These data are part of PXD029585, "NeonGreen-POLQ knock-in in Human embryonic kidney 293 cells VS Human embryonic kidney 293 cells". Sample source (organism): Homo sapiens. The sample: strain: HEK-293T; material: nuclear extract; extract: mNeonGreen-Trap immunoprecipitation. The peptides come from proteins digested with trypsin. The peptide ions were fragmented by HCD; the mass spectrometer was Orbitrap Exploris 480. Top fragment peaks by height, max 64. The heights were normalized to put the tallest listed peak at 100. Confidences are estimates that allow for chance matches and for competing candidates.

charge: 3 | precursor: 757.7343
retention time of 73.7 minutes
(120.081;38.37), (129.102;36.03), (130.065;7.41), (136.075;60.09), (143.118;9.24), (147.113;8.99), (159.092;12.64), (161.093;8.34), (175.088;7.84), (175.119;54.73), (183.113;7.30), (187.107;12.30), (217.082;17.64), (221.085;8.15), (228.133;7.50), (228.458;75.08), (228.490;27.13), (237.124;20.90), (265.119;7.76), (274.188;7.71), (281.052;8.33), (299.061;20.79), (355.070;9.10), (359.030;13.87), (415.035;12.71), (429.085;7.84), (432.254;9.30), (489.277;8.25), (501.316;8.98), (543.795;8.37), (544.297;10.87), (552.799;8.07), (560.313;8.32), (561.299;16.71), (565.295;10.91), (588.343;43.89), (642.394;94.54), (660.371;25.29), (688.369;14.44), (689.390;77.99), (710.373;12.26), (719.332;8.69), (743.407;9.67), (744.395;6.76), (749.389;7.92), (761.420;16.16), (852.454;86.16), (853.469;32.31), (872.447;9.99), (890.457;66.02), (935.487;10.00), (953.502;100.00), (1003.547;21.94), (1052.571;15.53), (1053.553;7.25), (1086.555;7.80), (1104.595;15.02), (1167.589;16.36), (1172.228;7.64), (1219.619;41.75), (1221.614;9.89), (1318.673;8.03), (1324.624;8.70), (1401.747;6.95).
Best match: KGFVEVTELTDVTYTSNLVR
Estimated probability: 0.99
Alternatives: nothing close
PTMs: none
Elemental formula: C101H163N25O34
Theoretical neutral mass: 2270.1794 Da
Precursor error: +0.7 ppm
Share of listed intensity explained: 63%
Cleavages seen: 15 of 19
Precursor neutral mass: 2270.181 Da
Peak assignments: immonium F at 120.081 | immonium Y at 136.075 | y1 at 175.119 | int TD at 217.082 | int NL at 228.133 | int TY-28 at 237.124 | int TY at 265.119 | y2 at 274.188 | b4 at 432.254 | y4 at 501.316 | b10-18(2+) at 543.795 | b10-17(2+) at 544.297 | b10(2+) at 552.799 | b5 at 561.299 | y5 at 588.343 | b6 at 660.371 | y6 at 689.390 | b13(2+) at 710.373 | b7-18 at 743.407 | b7-17 at 744.395 | b7 at 761.420 | y7 at 852.454 | b8-18 at 872.447 | b8 at 890.457 | y8-18 at 935.487 | y8 at 953.502 | b9 at 1003.547 | y9 at 1052.571 | b10 at 1104.595 | y10 at 1167.589 | b11 at 1219.619 | b12 at 1318.673 | b13-18 at 1401.747